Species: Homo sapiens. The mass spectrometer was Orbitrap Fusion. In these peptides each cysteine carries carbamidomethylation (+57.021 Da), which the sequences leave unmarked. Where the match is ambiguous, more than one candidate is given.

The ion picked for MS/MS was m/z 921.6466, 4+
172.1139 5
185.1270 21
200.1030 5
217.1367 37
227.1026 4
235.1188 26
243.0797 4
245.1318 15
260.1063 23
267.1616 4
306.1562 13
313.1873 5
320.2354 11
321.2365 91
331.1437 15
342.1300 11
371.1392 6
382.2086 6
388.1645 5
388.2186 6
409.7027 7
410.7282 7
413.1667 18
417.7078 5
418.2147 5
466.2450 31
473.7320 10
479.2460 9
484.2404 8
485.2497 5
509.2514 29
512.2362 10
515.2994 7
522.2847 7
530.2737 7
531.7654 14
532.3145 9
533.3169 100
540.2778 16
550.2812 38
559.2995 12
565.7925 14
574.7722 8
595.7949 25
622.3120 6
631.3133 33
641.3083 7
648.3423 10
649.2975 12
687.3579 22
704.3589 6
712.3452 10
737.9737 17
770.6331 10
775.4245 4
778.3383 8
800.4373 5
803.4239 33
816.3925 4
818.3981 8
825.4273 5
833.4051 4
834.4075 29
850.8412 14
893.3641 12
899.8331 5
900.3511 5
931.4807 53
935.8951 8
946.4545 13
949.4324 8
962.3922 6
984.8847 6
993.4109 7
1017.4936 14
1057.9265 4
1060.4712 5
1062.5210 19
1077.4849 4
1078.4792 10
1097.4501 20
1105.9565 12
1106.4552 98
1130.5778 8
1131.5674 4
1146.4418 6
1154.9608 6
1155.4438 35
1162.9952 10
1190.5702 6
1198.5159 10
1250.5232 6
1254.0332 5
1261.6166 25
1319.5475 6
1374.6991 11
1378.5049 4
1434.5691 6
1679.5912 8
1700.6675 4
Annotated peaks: 185.13 is y1, 200.10 is int(QA), 217.14 is a2, 227.10 is int(PE), 235.12 is int(PH), 245.13 is b2, 260.11 is int(QM), 267.16 is y4++, 306.16 is int(PHA), 313.19 is int(QAI), 321.24 is y2, 331.14 is int(MQA), 342.13 is int(PED), 382.21 is int(PGVQ), 388.16 is int(QMQ), 413.17 is int(PEDA), 417.71 is y7++, 418.21 is y7++ isotope, 466.25 is b9++, 479.25 is b4, 512.24 is int(PEDAV), 515.30 is y4-H2O, 522.28 is a5, 531.77 is b10++, 533.32 is y4, 550.28 is b5, 559.30 is int(PHAPGV), 595.79 is b11++, 622.31 is b12-H2O++, 631.31 is b12++, 641.31 is int(PGVQMQ), 648.34 is y5, 649.30 is int(PEDAVH), 704.36 is b7, 770.63 is y20+++, 775.42 is a8, 803.42 is b8, 816.39 is y7-H2O, 834.41 is y7, 850.84 is y15-H3PO4++, 899.83 is y15++, 931.48 is b9, 935.90 is y17-H3PO4++, 949.43 is y8, 984.88 is y17++, 993.41 is y18-H3PO4++, 1057.93 is y19-H3PO4++, 1060.47 is y9-H2O, 1062.52 is b10, 1078.48 is y9, 1106.46 is y20-H3PO4++, 1146.44 is y20-H2O++, 1155.44 is y20++, 1163.00 is y21-H3PO4++, 1190.57 is b11, 1198.52 is y22-H3PO4++, 1250.52 is y11, 1261.62 is b12, 1319.55 is y12-H3PO4, 1374.70 is b13, 1434.57 is y13-H3PO4, 1700.67 is y15-H3PO4
Candidates:
1. MLPHAPGVQMQAIPEDAVHEDS(ph)GDEDGEDPDK(+8)R(+10)	0.99
Modifications: phosphorylation on S22, a heavy SILAC label on K32 and a heavy SILAC label on R33
Elemental formula: C136[13C]12H230N37[15N]6O60PS2
Calculated monoisotopic mass: 3682.5672 Da
Mass error: -2.7 ppm
From protein: Histone deacetylase 2 (HDAC2, Q92769)
Species: Homo sapiens
Neutral mass: 3682.557 Da
Stretches of unproven order: M1-L2, P3-H4, P6-G7, P14-D16, A17-V18, H19-S22, G23-D24, G27-E28, P30-D31